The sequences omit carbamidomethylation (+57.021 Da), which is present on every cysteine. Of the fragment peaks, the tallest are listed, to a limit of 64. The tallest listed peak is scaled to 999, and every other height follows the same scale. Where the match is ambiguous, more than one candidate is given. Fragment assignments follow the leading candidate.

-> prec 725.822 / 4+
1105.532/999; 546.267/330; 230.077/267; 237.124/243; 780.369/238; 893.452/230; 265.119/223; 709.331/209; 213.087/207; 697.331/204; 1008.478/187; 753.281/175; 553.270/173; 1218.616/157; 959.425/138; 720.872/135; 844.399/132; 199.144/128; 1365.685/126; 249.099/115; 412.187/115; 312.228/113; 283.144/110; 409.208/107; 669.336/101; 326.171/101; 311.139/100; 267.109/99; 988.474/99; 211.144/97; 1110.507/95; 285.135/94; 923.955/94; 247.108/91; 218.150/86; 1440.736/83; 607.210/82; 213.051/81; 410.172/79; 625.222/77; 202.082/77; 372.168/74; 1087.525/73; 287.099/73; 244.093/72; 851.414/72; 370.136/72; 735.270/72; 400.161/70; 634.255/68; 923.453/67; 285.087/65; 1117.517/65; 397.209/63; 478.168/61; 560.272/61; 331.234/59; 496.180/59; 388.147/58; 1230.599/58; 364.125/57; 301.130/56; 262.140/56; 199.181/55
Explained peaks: 218.150 = y2 +AK | 331.234 = y3 +I | 851.414 = y7 | 988.474 = y8 +H | 1117.517 = y9 +E | 1230.599 = y10 +L | 1440.736 = y12 +PL | 720.872 = y12^2 | 923.955 = y15^2 +DQY | 267.109 = b2 +EH | 496.180 = b4 +DN | 625.222 = b5 +E | 753.281 = b6 +Q | 249.099 = b2-H2O | 364.125 = b3-H2O | 478.168 = b4-H2O | 607.210 = b5-H2O | 735.270 = b6-H2O
Proposed sequence: EHDNEQWDDQYPLLEHFEEDIAK
ID confidence: confident
PTMs: none
Elemental formula: C128H178N32O46
Share of listed intensity explained: 19%
Bond coverage: 12 of 22
Neutral mass: 2899.259 Da
Residues the ladder does not order: E1-H2, D3-N4, W7-D8, D9-Y11, P12-L13, F17-D20, A22-K23

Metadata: Sample species: Staphylococcus aureus. Conditions of this sample: strain: SA191REV (sequence type 239); material: cells; medium: LB. Digested with trypsin. Measured on Q Exactive HF.